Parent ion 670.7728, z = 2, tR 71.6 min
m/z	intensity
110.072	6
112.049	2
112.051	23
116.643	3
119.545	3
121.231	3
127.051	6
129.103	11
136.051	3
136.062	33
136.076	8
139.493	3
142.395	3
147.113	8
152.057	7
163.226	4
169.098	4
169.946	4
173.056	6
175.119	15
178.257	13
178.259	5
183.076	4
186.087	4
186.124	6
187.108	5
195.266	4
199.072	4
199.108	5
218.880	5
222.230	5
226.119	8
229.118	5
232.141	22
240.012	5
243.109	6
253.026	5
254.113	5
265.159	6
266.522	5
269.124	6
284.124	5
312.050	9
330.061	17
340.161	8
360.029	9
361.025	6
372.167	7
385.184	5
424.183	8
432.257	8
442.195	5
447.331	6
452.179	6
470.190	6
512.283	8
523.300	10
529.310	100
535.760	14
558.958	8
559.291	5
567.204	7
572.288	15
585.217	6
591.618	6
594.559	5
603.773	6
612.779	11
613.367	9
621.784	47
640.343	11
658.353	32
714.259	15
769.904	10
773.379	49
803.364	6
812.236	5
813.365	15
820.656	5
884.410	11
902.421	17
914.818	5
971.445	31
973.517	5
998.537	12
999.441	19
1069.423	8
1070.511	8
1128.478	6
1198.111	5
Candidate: GDVS[Phospho]EDEPSLGR, very strong, 99%
PTMs: phosphorylation on S4 | Error: +1.3 ppm | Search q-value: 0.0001 | Protein: mRNA cap guanine-N(7) methyltransferase (Rnmt, Q9D0L8) | Position in protein: 97-108 | Taxon: Mus musculus | Precursor neutral mass: 1339.531 Da | Order taken from the database: G1-D2, S9-L10
Peaks accounted for: y1 = 175.12; y2 = 232.14; y4 = 432.26; y5 = 529.31; y6 = 658.35; y7 = 773.38; y8 = 902.42; y9 = 1069.42; b2 = 173.06; b7 = 812.24; y5-NH3 = 512.28; y6-H2O = 640.34; y8-H2O = 884.41; y9-H3PO4 = 971.45; y10-H3PO4 = 1070.51; y10-H3PO4++ = 535.76; b3-H2O = 254.11; b5-H3PO4 = 470.19; b6-H3PO4 = 585.22; b7-H3PO4 = 714.26; precursor-H3PO4++ = 621.78

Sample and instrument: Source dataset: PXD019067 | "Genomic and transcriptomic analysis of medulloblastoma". The sample under study is from Mus musculus. The proteins had been digested by trypsin. Mass spectrometer used: LTQ Orbitrap Elite.